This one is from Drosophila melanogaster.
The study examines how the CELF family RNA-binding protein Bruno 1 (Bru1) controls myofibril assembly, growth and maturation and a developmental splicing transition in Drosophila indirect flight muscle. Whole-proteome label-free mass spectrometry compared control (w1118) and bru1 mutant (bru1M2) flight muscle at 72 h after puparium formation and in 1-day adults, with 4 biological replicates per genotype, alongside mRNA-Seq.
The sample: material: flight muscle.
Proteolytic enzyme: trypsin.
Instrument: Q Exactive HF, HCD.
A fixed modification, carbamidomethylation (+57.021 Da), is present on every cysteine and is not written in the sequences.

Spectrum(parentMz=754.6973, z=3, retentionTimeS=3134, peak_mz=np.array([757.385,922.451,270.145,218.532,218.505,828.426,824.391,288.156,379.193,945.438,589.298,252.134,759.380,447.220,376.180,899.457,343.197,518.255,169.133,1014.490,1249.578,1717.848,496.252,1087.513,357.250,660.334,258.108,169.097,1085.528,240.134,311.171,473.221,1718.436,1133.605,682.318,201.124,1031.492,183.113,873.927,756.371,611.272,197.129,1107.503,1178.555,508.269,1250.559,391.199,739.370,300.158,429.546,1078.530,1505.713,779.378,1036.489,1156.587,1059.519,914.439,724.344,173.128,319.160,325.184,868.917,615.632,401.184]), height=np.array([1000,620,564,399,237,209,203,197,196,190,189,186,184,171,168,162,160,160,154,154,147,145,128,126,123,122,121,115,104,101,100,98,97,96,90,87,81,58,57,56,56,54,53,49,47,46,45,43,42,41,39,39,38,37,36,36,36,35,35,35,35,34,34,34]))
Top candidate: LSSMPVGGGGAVAAADAAPAAAAGGDK, carrying a sodium ion in place of a proton (+21.982 Da) at an undetermined site (90%)
Neutral mass: 2261.070 Da
Ion assignments:
mz,ion
169.097,AP internal
169.133,PV-28 internal
173.128,a2
183.113,b2-18
197.129,PV internal
201.124,b2
240.134,AAP internal
270.145,b3-18
288.156,b3
311.171,PVGG internal
319.160,y3
376.180,y4
379.193,y9^2
401.184,b4-18
447.220,y5
518.255,y6
589.298,y7
660.334,y8
739.370,y9-18
757.385,y9
824.391,y21^2
828.426,y10
873.927,y22^2
899.457,y11
914.439,b11
922.451,y23^2
1031.492,y25^2
1107.503,y13
1178.555,y14
1249.578,y15
1505.713,b18